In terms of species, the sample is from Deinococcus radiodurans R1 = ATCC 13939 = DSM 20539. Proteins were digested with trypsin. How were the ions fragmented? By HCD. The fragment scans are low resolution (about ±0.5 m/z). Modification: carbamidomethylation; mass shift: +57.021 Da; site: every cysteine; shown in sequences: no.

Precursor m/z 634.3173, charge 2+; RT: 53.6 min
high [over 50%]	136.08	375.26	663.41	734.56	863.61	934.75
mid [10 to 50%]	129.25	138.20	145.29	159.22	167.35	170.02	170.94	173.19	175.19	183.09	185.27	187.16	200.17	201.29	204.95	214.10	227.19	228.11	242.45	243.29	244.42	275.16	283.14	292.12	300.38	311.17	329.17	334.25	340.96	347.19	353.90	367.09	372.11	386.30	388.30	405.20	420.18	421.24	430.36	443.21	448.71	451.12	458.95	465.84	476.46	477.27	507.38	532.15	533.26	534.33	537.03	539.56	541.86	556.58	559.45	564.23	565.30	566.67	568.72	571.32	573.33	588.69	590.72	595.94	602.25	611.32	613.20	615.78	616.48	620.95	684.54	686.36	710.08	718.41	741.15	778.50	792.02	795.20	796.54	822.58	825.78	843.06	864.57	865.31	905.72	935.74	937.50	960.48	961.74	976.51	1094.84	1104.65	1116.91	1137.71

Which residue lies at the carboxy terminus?
The residue is arginine (R).

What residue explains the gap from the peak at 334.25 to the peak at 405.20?
Between the peaks lies a gap of 70.95, matching alanine (A), for which the residue mass is 71.04.

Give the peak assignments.
- 175.19: y1
- 334.25: b3
- 405.20: b4
- 564.23: y6
- 663.41: y7
- 686.36: b7-H2O
- 734.56: y8
- 863.61: y9
- 864.57: y9 isotope
- 934.75: y10
- 935.74: y10 isotope
- 1104.65: y12

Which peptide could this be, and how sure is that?
YGLAEAVSASGSR
Estimated probability: 0.99